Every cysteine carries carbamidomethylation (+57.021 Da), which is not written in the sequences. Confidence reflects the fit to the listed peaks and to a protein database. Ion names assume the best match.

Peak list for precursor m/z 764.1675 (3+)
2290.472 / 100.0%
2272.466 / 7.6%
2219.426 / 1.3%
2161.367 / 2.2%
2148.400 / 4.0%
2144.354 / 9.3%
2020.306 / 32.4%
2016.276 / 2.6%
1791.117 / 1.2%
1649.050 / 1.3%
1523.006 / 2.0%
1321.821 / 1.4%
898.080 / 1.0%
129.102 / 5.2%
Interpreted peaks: 129.102 (y1-H2O), 898.080 (y17 2+), 1321.821 (b13), 1523.006 (y14), 1649.050 (b16), 1791.117 (b18), 2016.276 (b20), 2020.306 (y19), 2144.354 (b21), 2148.400 (y20), 2219.426 (y21), 2290.472 (precursor)
Shortlist:
1. AAKPKSGKPKVTKAKKAAPKKK (0.75)
2. KAAKPKSGKPKVTKAKKAAPKK (0.10)
Measured neutral mass: 2289.481 Da

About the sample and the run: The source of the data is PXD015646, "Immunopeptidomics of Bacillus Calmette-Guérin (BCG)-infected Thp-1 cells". The sample: organism: Homo sapiens infected with Mycobacterium bovis BCG; strain: THP-1; material: macrophage-like cells (PMA-differentiated); treatment: infection with BCG-GFP; extract: HLA class I-bound peptides (W6/32 immunoprecipitation); fraction: pooled even HPLC fractions. Digestion: none; peptides measured without protease treatment. Measurements were performed with Orbitrap Fusion Lumos as the instrument.